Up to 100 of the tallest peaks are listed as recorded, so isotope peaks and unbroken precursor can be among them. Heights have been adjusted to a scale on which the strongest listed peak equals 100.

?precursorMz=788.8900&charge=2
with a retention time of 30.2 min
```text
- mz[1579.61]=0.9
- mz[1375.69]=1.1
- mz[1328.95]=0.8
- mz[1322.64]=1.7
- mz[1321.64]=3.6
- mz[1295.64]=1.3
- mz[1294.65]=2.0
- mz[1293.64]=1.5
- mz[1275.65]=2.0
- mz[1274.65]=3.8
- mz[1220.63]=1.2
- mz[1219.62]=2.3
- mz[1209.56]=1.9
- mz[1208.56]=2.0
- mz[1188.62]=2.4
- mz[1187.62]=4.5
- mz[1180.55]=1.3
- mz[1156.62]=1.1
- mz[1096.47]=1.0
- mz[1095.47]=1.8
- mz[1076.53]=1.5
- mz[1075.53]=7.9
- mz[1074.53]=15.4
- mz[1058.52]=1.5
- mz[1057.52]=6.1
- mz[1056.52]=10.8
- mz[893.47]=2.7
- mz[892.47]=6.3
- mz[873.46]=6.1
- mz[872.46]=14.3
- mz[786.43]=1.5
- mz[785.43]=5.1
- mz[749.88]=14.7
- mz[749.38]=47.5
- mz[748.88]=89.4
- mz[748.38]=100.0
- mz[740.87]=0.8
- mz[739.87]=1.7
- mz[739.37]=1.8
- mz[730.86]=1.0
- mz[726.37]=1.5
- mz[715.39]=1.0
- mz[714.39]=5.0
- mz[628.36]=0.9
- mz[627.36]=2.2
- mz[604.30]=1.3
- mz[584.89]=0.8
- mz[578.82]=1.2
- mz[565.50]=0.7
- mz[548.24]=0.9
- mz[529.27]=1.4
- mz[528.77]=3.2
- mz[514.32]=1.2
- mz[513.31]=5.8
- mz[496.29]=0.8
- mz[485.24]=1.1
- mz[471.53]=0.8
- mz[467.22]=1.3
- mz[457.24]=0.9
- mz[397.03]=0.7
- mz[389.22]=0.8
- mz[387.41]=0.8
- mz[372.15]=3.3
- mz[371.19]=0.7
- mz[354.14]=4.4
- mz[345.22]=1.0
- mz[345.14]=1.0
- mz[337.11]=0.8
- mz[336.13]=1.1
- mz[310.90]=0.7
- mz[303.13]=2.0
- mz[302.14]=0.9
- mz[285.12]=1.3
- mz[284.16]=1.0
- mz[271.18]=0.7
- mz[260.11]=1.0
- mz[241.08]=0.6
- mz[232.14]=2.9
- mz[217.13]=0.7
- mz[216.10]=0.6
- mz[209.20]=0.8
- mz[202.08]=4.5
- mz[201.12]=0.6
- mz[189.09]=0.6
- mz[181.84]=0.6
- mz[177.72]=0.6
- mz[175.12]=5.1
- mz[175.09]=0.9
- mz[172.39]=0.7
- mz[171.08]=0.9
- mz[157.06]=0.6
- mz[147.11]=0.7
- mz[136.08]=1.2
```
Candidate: SNTSLW[+15.9949]SASNPALGR (90%)
PTMs: oxidation on W6
Calculated mass: 1575.7641 Da
Error: +0.8 ppm
Explained intensity: 28%
Bonds covered: 12 of 14
Source protein: Uncharacterized protein (Fjoh_0601, A5FMD1)
Neutral mass: 1575.765 Da
Fragment assignments: y10 (1074.53); y9 (872.46); y10-H2O (1056.52); y10 isotope (1075.53); y9 isotope (873.46); y10-H2O isotope (1057.52); y5 (513.31); y1 (175.12); y8 (785.43); y7 (714.39); b2 (202.08); y11 (1187.62); y12 (1274.65); b4-H2O (372.15); y10-H2O++ (528.77); y2 (232.14); y11 isotope (1188.62); y6 (627.36); y12 isotope (1275.65); b3 (303.13); y10 2nd isotope (1076.53); y8 isotope (786.43); y10-H2O 2nd isotope (1058.52); y10-H2O++ isotope (529.27); b3-H2O (285.12); y5 isotope (514.32); y13 (1375.69); b5-H2O (485.24); y3 (345.22); y7 isotope (715.39); y6 isotope (628.36); y5-NH3 (496.29)

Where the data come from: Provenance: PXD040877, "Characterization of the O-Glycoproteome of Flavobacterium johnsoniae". The origin of the sample is Flavobacterium johnsoniae UW101. Recorded for this sample: strain: UW101; extract: SDS-PAGE gel bands, trypsin digest. The proteins were cleaved with trypsin. Analysis was carried out on Orbitrap Fusion Lumos.